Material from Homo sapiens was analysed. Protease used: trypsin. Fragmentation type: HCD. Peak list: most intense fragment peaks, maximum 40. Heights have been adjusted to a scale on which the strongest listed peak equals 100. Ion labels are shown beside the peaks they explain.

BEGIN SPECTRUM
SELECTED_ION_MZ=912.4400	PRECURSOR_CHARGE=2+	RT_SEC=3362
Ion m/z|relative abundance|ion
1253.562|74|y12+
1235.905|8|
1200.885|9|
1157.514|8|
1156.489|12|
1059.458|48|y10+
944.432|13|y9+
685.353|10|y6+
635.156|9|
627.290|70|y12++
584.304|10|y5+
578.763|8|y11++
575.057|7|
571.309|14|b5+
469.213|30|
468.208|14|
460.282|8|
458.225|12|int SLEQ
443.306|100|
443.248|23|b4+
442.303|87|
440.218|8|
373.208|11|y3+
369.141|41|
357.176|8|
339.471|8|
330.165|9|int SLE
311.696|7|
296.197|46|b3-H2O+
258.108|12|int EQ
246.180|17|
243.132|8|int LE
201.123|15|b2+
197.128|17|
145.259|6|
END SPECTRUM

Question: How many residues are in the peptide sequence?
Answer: 17 residues in total.

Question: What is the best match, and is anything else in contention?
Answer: ISLEQPPN(+0.98)GSDTPNPEK (99%)